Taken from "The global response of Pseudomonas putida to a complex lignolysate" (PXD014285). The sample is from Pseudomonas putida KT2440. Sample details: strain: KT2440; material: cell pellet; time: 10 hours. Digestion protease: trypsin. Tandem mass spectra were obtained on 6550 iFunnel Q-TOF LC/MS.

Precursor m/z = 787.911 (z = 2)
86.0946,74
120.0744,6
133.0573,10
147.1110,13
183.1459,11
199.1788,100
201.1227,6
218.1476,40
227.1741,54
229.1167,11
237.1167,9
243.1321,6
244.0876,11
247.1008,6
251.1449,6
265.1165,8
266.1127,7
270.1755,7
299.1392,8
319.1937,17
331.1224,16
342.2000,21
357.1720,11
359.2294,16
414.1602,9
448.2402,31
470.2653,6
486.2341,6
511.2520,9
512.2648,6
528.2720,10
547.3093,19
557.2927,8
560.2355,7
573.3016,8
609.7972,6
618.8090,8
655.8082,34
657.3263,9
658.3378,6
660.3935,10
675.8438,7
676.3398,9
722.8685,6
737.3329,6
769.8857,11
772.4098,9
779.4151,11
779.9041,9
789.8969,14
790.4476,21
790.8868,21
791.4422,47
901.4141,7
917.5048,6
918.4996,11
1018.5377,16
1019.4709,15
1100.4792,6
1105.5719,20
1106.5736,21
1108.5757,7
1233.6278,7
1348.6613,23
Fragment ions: 147.1110 [y1 +K], 218.1476 [y2 +A], 319.1937 [y3 +T], 448.2402 [y4 +E], 547.3093 [y5 +V], 660.3935 [y6 +I], 917.5048 [y8 +QE], 1018.5377 [y9 +T], 1105.5719 [y10 +S], 1233.6278 [y11 +Q], 1348.6613 [y12 +D], 227.1741 [b2 +LI], 342.2000 [b3 +D], 470.2653 [b4 +Q], 557.2927 [b5 +S], 658.3378 [b6 +T], 201.1227 [y2-NH3], 772.4098 [y7-NH3], 722.8685 [y13-NH3^2], 199.1788 [a2], 779.4151 [precursor-NH3^2], 229.1167 [int(ID)], 243.1321 [int(EI)], 331.1224 [int(DQS)], 86.0946 [imm L/I], 1106.5736 [y10 M+1]
Top candidate: LIDQSTQEIVETAK
P(correct): 99%
Runners-up: nothing close
Molecular formula: C67H115N17O26; Matched intensity: 57%; Cleavages seen: 11 of 13; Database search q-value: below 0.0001; Measured neutral mass: 1573.807 Da; Residues whose order the peaks leave open: Q7-E8